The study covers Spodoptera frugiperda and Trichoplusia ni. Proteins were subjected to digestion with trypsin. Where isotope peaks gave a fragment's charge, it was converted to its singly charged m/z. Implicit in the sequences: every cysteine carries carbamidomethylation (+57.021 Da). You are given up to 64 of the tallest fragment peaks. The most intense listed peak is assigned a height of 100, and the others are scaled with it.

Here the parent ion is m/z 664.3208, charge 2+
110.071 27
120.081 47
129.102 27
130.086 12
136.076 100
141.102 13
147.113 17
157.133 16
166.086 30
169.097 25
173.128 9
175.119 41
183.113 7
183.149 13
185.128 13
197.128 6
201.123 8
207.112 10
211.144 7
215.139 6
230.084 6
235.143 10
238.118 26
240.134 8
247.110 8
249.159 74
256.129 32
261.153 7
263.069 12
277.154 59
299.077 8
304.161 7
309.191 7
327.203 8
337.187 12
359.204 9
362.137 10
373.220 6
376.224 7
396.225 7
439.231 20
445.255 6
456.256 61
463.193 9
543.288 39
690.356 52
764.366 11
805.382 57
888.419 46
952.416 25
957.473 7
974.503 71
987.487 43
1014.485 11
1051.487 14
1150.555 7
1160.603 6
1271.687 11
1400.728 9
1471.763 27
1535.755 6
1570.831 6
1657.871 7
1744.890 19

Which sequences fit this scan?
LYVM[+15.9949]DFSPPSR 0.99

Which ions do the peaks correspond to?
120.081,imm(F)
136.076,imm(Y)
175.119,y1
247.110,internal VM[+15.9949]
249.159,a2
263.069,internal M[+15.9949]D
277.154,b2
359.204,y3
362.137,internal VM[+15.9949]D
376.224,b3
439.231,y4-NH3
456.256,y4
543.288,y5
690.356,y6
805.382,y7
888.419,y8-CH4SO
952.416,y8
987.487,y9-CH4SO
1051.487,y9
1150.555,y10-CH4SO

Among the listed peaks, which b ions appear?
b2 and b3.